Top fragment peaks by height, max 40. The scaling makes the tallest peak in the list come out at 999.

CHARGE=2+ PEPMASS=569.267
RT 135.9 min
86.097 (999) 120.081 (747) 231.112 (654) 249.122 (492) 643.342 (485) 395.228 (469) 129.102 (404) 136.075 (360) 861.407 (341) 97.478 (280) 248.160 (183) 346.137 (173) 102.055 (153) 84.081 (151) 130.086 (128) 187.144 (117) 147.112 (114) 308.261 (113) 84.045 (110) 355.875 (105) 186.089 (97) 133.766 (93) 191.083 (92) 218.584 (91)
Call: EFSMTFFTK
Confidence: 99%
Also possible: nothing close
Explained intensity: 57% | Bonds covered: 5 of 8
Peak annotations: 147.112 (y1), 248.160 (y2), 395.228 (y3), 643.342 (y5), 861.407 (y7), 129.102 (y1-H2O), 130.086 (y1-NH3), 346.137 (b3-H2O), 102.055 (a1), 249.122 (a2), 84.045 (immonium E-H2O), 84.081 (immonium K-NH3), 120.081 (immonium F)

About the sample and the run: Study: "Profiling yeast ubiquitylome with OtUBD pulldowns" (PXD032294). Sample source (organism): Saccharomyces cerevisiae. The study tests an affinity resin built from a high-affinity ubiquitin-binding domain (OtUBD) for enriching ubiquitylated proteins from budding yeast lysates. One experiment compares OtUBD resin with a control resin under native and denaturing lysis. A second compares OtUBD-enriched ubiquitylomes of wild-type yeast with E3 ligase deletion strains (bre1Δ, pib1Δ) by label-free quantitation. Sample conditions: material: whole cell lysate, affinity pulldown eluate; medium: YPD; time: mid-exponential phase. Protein cleavage by trypsin. The instrument in this experiment was Q Exactive.